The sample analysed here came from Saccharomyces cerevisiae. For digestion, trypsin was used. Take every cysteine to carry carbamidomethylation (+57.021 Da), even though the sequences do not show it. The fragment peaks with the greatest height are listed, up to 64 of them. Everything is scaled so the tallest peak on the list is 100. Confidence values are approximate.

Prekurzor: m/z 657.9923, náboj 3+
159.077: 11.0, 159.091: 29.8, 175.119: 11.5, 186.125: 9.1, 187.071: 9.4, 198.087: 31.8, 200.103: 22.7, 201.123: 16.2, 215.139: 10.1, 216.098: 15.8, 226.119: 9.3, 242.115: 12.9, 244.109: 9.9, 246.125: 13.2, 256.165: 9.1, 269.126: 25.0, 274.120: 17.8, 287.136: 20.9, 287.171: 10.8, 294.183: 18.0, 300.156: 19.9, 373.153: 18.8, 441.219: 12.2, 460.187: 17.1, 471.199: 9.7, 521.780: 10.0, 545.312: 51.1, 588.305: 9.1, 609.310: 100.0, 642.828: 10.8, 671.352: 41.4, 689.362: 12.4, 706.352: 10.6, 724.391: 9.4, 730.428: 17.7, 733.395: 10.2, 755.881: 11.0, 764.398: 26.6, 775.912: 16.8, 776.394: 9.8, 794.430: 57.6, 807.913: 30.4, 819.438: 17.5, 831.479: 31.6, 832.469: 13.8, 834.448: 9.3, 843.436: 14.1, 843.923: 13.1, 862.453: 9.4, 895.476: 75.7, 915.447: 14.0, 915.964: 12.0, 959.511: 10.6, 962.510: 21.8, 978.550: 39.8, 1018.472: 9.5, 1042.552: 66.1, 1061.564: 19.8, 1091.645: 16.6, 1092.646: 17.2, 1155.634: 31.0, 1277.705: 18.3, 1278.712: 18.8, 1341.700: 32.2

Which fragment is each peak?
{"int SA": 159.077, "imm. W": 159.091, "int GK": 186.125, "int GE": 187.071, "int AGS-H2O": 198.087, "b3": 200.103, "int AGS": 216.098, "int WG": 244.109, "int SW-CO": 246.125, "b4-H2O": 269.126, "int SW": 274.120, "b4": 287.136, "int TGK": 287.171, "y2": 294.183, "int GEL": 300.156, "int WGE": 373.153, "y3": 441.219, "int SWGE": 460.187, "y9 2+": 521.780, "y5-CH4SO": 545.312, "y5": 609.310, "y11 2+": 642.828, "y12 2+": 671.352, "y7-CH4SO": 730.428, "y13-NH3 2+": 755.881, "y13 2+": 764.398, "y14-CH4SO 2+": 775.912, "y7": 794.430, "y14 2+": 807.913, "y8-CH4SO": 831.479, "y15 2+": 843.436, "y8": 895.476, "y17 2+": 915.447, "y9-CH4SO": 978.550, "y9": 1042.552, "y10": 1155.634, "y12-CH4SO": 1277.705, "y12-CH4SO M+1": 1278.712, "y12": 1341.700}

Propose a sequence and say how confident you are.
{"AAGSASWGELFTGKPAM(+15.99)FK": "very high"}

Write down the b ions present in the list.
b3 and b4.

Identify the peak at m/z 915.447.
m/z 915.447 is assigned as y17 2+, that is, the last 17 residues (GSASWGELFTGKPAMFK), charge 2+.